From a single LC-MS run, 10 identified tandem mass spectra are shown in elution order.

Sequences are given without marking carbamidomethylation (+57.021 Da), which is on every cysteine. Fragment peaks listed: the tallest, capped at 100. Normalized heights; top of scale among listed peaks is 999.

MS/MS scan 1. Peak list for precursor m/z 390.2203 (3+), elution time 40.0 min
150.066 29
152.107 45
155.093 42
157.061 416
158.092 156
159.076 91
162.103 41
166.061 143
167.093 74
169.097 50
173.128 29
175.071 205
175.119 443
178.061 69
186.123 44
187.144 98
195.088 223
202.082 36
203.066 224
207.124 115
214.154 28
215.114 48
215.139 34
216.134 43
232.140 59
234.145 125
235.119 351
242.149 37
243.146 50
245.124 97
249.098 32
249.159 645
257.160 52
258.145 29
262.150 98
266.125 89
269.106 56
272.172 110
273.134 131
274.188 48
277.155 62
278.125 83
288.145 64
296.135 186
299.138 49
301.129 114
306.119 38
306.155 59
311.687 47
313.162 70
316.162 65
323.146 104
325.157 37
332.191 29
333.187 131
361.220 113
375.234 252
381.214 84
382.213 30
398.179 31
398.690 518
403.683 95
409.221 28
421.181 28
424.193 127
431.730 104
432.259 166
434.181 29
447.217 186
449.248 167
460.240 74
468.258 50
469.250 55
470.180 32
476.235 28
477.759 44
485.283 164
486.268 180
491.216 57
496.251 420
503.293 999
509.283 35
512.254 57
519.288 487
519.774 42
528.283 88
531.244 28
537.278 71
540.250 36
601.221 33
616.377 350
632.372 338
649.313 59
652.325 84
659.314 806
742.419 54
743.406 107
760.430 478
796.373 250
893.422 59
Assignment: LTGHQISAVSR
Probability: 99%
Theoretical neutral mass: 1167.6360 Da; Explained intensity: 28%; Taxon: Ruegeria pomeroyi; Residues the ladder does not order: none
Explained peaks:
158.092	y(1)-NH3
175.119	y(1)
187.144	a(2)
215.139	b(2)
245.124	y(2)-NH3
258.145	SAV internal
262.150	y(2)
278.125	TGH-H2O internal
296.135	TGH internal
323.146	GHQ internal
361.220	y(3)
409.221	b(4)
424.193	TGHQ internal
432.259	y(4)
449.248	y(8)++
469.250	y(9)-NH3++
477.759	y(9)++
509.283	a(5)
519.288	y(5)
519.774	y(10)-NH3++
528.283	y(10)++
537.278	b(5)
632.372	y(6)
742.419	y(7)-H2O
743.406	y(7)-NH3
760.430	y(7)
Probably mixed in: SDAPHYYTGR (3+, m/z 389.51): b(2) 203.066, y(2) 232.140, y(3) 333.187, y(4) 496.251, y(5) 659.314, y(6) 796.373, y(7) 893.422

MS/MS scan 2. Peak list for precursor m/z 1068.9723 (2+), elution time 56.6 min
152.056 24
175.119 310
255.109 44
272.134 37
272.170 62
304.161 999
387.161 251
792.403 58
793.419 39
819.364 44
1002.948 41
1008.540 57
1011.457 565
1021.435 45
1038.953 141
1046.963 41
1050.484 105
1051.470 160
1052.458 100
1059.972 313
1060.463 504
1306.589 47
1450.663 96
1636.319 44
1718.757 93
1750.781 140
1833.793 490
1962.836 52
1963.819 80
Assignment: DRDYHGSTLAAMSAGGQDER
Probability: 99%
Theoretical neutral mass: 2135.9290 Da; Explained intensity: 82%; Taxon: Ruegeria pomeroyi; Residues the ladder does not order: Y4-H5, G6-S7, T8-A10, A11-M12, S13-Q17
Explained peaks:
175.119	y(1)
255.109	b(2)-NH3
272.134	b(2)
304.161	y(2)
387.161	b(3)
819.364	y(8)
1002.948	y(19)-NH3++
1011.457	y(19)++
1021.435	y(10)
1059.972	precursor-H2O++
1060.463	precursor-NH3++
1306.589	y(13)
1450.663	y(15)
1718.757	b(17)
1750.781	y(17)
1833.793	b(18)
1962.836	b(19)

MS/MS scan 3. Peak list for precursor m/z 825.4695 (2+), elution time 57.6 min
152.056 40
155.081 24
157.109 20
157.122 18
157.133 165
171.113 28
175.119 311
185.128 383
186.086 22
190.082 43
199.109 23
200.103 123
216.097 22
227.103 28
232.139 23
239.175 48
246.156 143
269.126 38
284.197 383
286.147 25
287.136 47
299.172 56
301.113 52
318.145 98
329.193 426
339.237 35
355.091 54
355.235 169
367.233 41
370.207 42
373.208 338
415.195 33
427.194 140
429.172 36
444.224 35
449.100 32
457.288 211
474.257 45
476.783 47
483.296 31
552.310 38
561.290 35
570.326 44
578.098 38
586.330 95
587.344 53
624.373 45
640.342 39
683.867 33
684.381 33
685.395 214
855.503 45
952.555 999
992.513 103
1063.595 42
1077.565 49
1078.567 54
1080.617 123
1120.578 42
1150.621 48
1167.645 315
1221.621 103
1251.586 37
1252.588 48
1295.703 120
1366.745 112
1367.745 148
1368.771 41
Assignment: ALVAQSQPGLVEKPGR
Probability: 99%
Theoretical neutral mass: 1648.9261 Da; Explained intensity: 72%; Taxon: Ruegeria pomeroyi; Residues the ladder does not order: A1-L2, G9-L10
Explained peaks:
155.081	PG internal
157.109	y(1)-H2O
157.133	a(2)
171.113	VA internal
175.119	y(1)
185.128	b(2)
200.103	AQ internal
216.097	QS internal
232.139	y(2)
269.126	AQS-H2O internal
284.197	b(3)
287.136	AQS internal
299.172	VAQ internal
329.193	y(3)
355.235	b(4)
367.233	PGLV internal
415.195	AQSQ internal
457.288	y(4)
476.783	y(9)++
483.296	b(5)
552.310	b(6)-H2O
570.326	b(6)
586.330	y(5)
624.373	PGLVEK internal
683.867	y(13)++
685.395	y(6)
855.503	y(8)
952.555	y(9)
1063.595	y(10)-NH3
1080.617	y(10)
1150.621	y(11)-NH3
1167.645	y(11)
1295.703	y(12)
1366.745	y(13)
1367.745	y(13) isotope
Probably mixed in: DGQQTQGVQFSTPEK (2+, m/z 825.39): b(3) 301.113, y(3) 373.208, b(4) 429.172, y(4) 474.257, y(5) 561.290

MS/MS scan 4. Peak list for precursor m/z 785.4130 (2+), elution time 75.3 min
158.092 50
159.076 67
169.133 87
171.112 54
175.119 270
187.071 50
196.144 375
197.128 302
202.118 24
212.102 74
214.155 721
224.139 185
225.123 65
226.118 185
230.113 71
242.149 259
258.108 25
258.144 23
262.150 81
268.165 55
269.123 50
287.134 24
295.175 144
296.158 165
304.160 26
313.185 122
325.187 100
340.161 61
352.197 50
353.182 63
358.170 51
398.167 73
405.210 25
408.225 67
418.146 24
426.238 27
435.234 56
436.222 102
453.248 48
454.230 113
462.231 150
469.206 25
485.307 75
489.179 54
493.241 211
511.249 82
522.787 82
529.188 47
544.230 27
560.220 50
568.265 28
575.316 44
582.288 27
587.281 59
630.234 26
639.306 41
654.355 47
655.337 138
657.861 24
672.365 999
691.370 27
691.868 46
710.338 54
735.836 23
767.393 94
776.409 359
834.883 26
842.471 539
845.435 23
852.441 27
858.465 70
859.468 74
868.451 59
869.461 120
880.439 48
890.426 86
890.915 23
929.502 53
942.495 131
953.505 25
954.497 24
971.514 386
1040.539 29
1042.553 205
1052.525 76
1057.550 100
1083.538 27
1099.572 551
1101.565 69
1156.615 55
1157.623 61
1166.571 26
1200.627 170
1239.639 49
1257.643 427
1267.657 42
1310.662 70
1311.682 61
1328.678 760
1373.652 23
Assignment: QIAGTGAEGLPLGTER
Probability: 99%
Theoretical neutral mass: 1568.8158 Da; Explained intensity: 66%; Taxon: Ruegeria pomeroyi; Residues the ladder does not order: Q1-I2, G9-L10
Explained peaks:
158.092	y(1)-NH3
159.076	GT internal
171.112	GL internal
175.119	y(1)
187.071	EG internal
212.102	AGT-H2O internal
214.155	a(2)
224.139	b(2)-H2O
225.123	b(2)-NH3
230.113	AGT internal
242.149	b(2)
258.108	GAE internal
268.165	GLP internal
287.134	y(2)-NH3
295.175	b(3)-H2O
296.158	b(3)-NH3
304.160	y(2)
313.185	b(3)
352.197	b(4)-H2O
353.182	b(4)-NH3
405.210	y(3)
453.248	b(5)-H2O
454.230	b(5)-NH3
462.231	y(4)
511.249	b(6)-NH3
575.316	y(5)
582.288	b(7)-NH3
654.355	y(6)-H2O
655.337	y(6)-NH3
672.365	y(6)
776.409	precursor-H2O++
842.471	y(8)
953.505	y(9)-H2O
954.497	y(9)-NH3
971.514	y(9)
1042.553	y(10)
1099.572	y(11)
1200.627	y(12)
1239.639	y(13)-H2O
1257.643	y(13)
1310.662	y(14)-H2O
1328.678	y(14)

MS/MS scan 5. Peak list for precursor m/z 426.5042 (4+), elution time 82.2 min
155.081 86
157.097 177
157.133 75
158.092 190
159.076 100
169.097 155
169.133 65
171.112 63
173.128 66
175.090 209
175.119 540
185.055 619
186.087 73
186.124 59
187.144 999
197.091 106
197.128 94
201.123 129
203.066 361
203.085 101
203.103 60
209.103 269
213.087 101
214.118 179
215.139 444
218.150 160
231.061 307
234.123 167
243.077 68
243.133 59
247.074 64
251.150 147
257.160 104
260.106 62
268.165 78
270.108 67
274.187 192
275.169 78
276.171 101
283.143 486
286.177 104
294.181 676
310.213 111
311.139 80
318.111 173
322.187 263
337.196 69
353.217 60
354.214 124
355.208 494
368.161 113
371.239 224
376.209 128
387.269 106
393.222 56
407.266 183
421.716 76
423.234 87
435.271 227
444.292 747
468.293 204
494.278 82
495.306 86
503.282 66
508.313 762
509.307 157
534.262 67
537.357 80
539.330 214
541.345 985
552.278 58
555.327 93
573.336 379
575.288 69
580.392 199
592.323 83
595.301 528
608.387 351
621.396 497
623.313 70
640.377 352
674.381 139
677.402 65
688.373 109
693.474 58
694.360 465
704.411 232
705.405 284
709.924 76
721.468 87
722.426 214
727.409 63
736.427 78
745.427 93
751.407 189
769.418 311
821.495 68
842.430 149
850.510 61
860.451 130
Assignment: VNALRPGLIETAIHAK
Probability: 90%
Theoretical neutral mass: 1701.9890 Da; Explained intensity: 14%; Taxon: Ruegeria pomeroyi; Residues the ladder does not order: V1-N2, L4-L8, A15-K16
Explained peaks:
186.124	a(2)
197.091	b(2)-NH3
201.123	y(2)-NH3
214.118	b(2)
218.150	y(2)
257.160	a(3)
337.196	y(3)-H2O
355.208	y(3)
376.209	y(7)-H2O++
468.293	y(4)
539.330	y(5)
640.377	y(6)
709.924	y(13)++
751.407	y(7)-H2O
769.418	y(7)
821.495	b(8)

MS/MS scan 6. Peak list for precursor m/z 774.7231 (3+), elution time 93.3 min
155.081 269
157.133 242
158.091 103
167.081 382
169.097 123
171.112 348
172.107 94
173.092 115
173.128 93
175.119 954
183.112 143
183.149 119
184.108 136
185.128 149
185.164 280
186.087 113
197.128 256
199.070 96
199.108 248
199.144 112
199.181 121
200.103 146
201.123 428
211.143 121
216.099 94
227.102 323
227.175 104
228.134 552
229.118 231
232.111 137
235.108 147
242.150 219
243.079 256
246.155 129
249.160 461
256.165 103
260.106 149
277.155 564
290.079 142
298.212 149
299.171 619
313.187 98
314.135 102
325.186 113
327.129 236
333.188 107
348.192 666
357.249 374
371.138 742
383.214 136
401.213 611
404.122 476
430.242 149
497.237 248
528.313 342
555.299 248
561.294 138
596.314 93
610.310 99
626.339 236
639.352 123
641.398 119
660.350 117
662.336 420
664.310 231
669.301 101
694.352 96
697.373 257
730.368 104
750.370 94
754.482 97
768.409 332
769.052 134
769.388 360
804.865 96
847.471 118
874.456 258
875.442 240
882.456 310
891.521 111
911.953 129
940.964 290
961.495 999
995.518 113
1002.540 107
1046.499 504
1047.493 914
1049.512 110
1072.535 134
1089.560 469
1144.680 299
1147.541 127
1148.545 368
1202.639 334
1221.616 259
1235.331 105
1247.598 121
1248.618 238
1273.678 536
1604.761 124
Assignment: QMQIDM[Oxidation]ESQAGPVHLIGNPLK
Probability: 90%
Theoretical neutral mass: 2321.1508 Da; Explained intensity: 12%; Taxon: Ruegeria pomeroyi; Residues the ladder does not order: Q1-M2, Q3-A10, G11-H14, G17-N18, P19-K21
Explained peaks:
232.111	a(2)
243.079	b(2)-NH3
260.106	b(2)
357.249	y(3)
371.138	b(3)-NH3
528.313	y(5)
641.398	y(6)
754.482	y(7)
769.052	precursor-NH3+++
769.388	precursor-NH3+++ isotope
1144.680	y(11)

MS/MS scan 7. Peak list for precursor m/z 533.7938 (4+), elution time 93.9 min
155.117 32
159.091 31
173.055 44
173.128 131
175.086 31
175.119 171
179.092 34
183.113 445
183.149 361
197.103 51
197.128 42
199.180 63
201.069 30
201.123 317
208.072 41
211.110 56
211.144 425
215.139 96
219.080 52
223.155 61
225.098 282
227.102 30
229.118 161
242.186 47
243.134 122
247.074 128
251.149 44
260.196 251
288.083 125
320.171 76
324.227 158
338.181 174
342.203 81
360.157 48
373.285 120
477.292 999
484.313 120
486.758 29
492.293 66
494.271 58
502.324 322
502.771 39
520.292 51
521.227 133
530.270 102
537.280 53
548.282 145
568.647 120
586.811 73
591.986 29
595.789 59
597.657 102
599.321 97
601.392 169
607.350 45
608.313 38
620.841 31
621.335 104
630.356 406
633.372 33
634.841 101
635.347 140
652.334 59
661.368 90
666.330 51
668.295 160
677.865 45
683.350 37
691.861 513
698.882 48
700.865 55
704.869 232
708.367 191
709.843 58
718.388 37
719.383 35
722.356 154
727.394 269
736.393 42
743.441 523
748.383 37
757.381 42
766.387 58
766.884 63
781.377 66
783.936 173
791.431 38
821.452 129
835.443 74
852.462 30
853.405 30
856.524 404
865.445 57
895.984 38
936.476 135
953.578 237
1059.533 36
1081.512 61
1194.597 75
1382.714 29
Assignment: EVISHIGPRPEANMVELLK
Probability: 99%
Theoretical neutral mass: 2131.1460 Da; Explained intensity: 33%; Taxon: Ruegeria pomeroyi; Residues the ladder does not order: E1-V2, P8-N13, L18-K19
Explained peaks:
201.123	a(2)
211.110	b(2)-H2O
229.118	b(2)
242.186	y(2)-H2O
260.196	y(2)
320.171	ISH-H2O internal
338.181	ISH internal
342.203	b(3)
373.285	y(3)
484.313	y(4)-H2O
502.324	y(4)
548.282	b(5)-H2O
568.647	y(15)+++
597.657	y(16)+++
599.321	b(11)-H2O++
601.392	y(5)
634.841	b(12)-H2O++
635.347	y(17)+++
661.368	b(6)-H2O
691.861	b(13)-H2O++
698.882	y(12)++
700.865	b(13)++
718.388	b(7)-H2O
727.394	y(13)++
736.393	b(7)
757.381	b(14)-H2O++
766.387	b(14)++
766.884	b(14)++ isotope
783.936	y(14)++
852.462	y(15)++
895.984	y(16)++
1382.714	b(13)-H2O
Probably mixed in: MDLSEAVFR (2+, m/z 534.26): y(1) 175.119, b(2) 247.074, b(3) 360.157, y(4) 492.293, y(5) 621.335, y(6) 708.367, y(7) 821.452, y(8) 936.476

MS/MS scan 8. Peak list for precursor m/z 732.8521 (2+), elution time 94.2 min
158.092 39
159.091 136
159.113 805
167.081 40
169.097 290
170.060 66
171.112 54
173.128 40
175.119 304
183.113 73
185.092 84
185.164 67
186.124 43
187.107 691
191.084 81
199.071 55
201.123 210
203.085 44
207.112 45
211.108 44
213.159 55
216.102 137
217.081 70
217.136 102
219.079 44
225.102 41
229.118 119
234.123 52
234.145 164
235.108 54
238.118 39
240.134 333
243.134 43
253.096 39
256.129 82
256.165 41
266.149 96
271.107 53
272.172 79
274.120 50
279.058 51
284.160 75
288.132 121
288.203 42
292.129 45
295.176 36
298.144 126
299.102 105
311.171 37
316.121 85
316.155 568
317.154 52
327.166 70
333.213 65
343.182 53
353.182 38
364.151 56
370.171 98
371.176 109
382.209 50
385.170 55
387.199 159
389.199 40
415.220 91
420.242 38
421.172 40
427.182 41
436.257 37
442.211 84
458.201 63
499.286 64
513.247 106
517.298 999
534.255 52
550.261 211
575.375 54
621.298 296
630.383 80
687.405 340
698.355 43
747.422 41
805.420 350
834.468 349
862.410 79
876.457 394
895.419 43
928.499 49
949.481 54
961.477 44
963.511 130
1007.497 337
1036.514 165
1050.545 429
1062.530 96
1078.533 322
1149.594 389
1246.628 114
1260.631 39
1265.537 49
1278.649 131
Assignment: MSPAAMAALAYPDR
Probability: 99%
Theoretical neutral mass: 1463.6901 Da; Explained intensity: 28%; Taxon: Ruegeria pomeroyi; Residues the ladder does not order: M1-S2, P3-A4, A8-L9, P12-D13
Explained peaks:
158.092	y(1)-NH3
175.119	y(1)
191.084	a(2)
219.079	b(2)
238.118	SPA-H2O internal
240.134	PAA internal
256.129	SPA internal
256.165	AAL internal
274.120	AAM internal
327.166	SPAA internal
370.171	y(3)-NH3
371.176	PAAM internal
387.199	y(3)
442.211	PAAMA internal
513.247	PAAMAA internal
550.261	y(4)
621.298	y(5)
805.420	y(7)
876.457	y(8)
1007.497	y(9)
1078.533	y(10)
1246.628	y(12)
Probably mixed in: SVEVSEFGLPSVSK (2+, m/z 732.88): b(2) 187.107, y(2) 234.145, y(3) 333.213, b(4) 415.220, y(4) 420.242, y(5) 517.298, y(6) 630.383, y(7) 687.405, y(8) 834.468, y(9) 963.511, y(10) 1050.545, y(12) 1278.649

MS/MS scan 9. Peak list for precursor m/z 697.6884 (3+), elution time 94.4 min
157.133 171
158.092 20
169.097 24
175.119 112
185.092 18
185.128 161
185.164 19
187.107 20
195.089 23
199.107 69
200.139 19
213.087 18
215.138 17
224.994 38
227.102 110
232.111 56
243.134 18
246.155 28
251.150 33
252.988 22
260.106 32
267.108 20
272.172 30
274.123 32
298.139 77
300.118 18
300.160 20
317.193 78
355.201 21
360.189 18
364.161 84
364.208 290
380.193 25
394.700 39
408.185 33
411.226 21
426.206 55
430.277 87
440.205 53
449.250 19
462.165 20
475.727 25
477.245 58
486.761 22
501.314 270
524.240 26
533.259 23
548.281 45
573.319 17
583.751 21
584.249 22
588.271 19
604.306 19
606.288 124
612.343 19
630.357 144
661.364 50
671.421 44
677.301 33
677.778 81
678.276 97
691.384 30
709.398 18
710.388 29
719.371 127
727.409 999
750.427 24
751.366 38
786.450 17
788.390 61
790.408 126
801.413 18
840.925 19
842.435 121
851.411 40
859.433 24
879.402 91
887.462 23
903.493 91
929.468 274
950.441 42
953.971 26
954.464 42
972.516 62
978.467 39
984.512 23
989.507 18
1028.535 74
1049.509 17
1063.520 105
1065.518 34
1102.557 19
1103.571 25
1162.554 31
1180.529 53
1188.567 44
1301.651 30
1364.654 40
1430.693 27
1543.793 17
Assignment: IAPEHLELCVSDPEALAAR
Probability: 99%
Theoretical neutral mass: 2090.0466 Da; Explained intensity: 74%; Taxon: Ruegeria pomeroyi; Residues the ladder does not order: I1-A2, P3-E4
Explained peaks:
157.133	a(2)
158.092	y(1)-NH3
169.097	AP internal
175.119	y(1)
185.092	DP-CO internal
185.128	b(2)
187.107	VS internal
199.107	PE-CO internal
213.087	DP internal
215.138	LE-CO internal
227.102	PE internal
232.111	CV-CO internal
243.134	LE internal
246.155	y(2)
251.150	HL internal
260.106	CV internal
267.108	EH internal
274.123	LC internal
298.139	APE internal
300.118	SDP internal
317.193	y(3)
355.201	y(7)-H2O++
364.161	PEH internal
364.208	y(7)++
380.193	EHL internal
411.226	b(4)
430.277	y(4)
462.165	CVSD internal
477.245	PEHL internal
501.314	y(5)
548.281	b(5)
606.288	PEHLE internal
612.343	y(6)-H2O
630.357	y(6)
661.364	b(6)
709.398	y(7)-H2O
710.388	y(7)-NH3
719.371	PEHLEL internal
727.409	y(7)
790.408	b(7)
840.925	y(15)++
842.435	y(8)
903.493	b(8)
929.468	y(9)
953.971	y(17)++
954.464	y(17)++ isotope
1028.535	y(10)
1063.520	b(9)
1188.567	y(11)
1301.651	y(12)
1364.654	b(12)
1430.693	y(13)

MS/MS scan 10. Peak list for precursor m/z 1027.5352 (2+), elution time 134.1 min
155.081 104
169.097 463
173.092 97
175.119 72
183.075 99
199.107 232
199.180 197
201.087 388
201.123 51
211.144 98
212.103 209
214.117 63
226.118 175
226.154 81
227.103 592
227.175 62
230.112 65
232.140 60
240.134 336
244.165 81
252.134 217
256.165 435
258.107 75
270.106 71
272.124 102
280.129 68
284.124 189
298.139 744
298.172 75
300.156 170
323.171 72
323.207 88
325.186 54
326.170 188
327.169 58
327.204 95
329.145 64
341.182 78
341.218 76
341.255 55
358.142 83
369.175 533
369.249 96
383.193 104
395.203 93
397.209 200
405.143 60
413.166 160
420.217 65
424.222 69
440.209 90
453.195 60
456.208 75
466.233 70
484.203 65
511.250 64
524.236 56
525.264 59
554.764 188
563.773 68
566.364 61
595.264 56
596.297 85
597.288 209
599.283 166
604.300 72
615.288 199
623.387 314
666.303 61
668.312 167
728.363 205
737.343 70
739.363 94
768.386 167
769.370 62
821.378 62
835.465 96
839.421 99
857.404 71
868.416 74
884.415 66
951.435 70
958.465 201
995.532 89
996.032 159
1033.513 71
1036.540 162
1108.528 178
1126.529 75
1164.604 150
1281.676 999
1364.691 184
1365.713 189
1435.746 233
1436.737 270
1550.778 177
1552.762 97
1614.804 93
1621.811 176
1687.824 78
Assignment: AALLADAM[Oxidation]PLLTELGYYGR
Probability: 99%
Theoretical neutral mass: 2053.0554 Da; Explained intensity: 19%; Taxon: Ruegeria pomeroyi; Residues the ladder does not order: A1-L3, A5-M8, P9-L11, T12-L14, G15-Y16
Explained peaks:
175.119	y(1)
232.140	y(2)
256.165	b(3)
341.255	a(4)
369.249	b(4)
395.203	y(3)
615.288	y(5)
958.465	y(8)
995.532	precursor-CH4SO++
996.032	precursor-CH4SO++ isotope
1281.676	y(11)
1550.778	y(14)-CH4SO
1621.811	y(15)-CH4SO

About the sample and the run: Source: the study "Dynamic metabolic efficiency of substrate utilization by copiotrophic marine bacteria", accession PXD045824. Organisms in this study: Alteromonas macleodii and Ruegeria pomeroyi DSS-3. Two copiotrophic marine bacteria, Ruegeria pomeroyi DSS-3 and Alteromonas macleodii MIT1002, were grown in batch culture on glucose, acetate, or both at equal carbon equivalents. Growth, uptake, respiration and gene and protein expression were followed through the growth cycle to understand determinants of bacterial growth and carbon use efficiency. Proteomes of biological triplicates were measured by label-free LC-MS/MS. Conditions of this sample: strain: DSS-3; material: cells; medium: acetate. Digestion of the proteins employed trypsin. Recorded on Orbitrap Fusion.